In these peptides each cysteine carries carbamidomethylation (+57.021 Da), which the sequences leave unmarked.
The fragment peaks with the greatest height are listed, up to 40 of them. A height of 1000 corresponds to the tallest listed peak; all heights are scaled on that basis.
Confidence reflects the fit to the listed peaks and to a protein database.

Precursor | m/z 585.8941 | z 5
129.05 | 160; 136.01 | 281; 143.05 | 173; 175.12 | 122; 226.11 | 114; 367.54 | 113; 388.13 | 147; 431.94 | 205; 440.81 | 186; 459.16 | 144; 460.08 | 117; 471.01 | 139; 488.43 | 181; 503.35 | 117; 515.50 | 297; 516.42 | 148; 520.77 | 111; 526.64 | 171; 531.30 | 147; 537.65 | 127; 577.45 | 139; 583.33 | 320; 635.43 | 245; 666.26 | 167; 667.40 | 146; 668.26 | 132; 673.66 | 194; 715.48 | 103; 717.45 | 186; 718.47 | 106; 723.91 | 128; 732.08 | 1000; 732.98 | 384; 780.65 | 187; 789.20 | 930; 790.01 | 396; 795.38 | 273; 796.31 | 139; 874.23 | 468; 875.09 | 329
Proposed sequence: YSHYDELDGVGINPNRHQLMAGLGLR 0.90
PTMs: none | Calculated mass: 2924.4352 Da | Intensity explained: 54% | Protein match: Outer membrane beta-barrel protein (N4G62_04105, A0ABU5LMQ3) | Protein positions: 176-201 | Neutral mass: 2924.434 Da | Order taken from the database: Y1-H3, Y4-D5, D8-V10, G11-I12, P14-L19, M20-A21, G22-L25
Peak assignments: 136.01: immonium Y, 175.12: y1, 388.13: b3, 488.43: y13^3, 515.50: y5, 526.64: y14^3, 583.33: y16^3, 666.26: b5, 673.66: y19^3, 717.45: y7, 718.47: y7 13C, 732.08: y13^2, 789.20: y14^2, 795.38: b6, 796.31: b6 13C, 874.23: y16^2

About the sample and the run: Species listed for the study: Rhizobium sp. Leaf68 and Sphingomonas sp. Leaf257. Proteins were proteolysed with trypsin. Instrument used: Orbitrap Fusion. Fragmentation used: HCD. Low-resolution MS/MS; allow 0.5 m/z on fragment masses.